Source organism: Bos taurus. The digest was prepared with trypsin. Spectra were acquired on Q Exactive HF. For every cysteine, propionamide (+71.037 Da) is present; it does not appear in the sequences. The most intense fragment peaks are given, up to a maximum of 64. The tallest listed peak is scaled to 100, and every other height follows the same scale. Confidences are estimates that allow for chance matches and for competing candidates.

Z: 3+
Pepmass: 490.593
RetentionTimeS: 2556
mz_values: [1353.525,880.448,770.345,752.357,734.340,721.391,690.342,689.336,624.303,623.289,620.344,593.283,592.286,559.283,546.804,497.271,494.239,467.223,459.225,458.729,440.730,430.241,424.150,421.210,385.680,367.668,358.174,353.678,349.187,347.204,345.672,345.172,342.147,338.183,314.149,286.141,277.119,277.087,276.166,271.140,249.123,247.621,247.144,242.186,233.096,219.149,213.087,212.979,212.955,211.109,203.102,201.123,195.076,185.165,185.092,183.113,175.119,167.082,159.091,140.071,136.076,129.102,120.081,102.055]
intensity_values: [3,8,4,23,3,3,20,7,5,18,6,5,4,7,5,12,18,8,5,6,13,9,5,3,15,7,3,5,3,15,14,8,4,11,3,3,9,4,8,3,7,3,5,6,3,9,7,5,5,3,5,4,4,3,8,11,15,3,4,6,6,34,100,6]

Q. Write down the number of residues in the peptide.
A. Peptide length = 12 residues.

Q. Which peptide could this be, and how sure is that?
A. ETFVLKEGVEYR
Assignment confidence: 99%

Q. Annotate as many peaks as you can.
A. 102.06 [a1], 120.08 [F immonium], 136.08 [Y immonium], 175.12 [y1], 203.10 [a2], 213.09 [b2-H2O], 219.15 [int. FV-CO], 242.19 [int. LK], 247.14 [int. FV], 249.12 [int. TF], 286.14 [int. EGV], 338.18 [y2], 440.73 [y7²⁺], 459.23 [b4-H2O], 467.22 [y3], 497.27 [y8²⁺], 546.80 [y9²⁺], 620.34 [y10²⁺], 734.34 [y6-H2O], 752.36 [y6], 880.45 [y7]

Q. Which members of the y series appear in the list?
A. y1, y2, y3, y6, y7, y8, y9 and y10.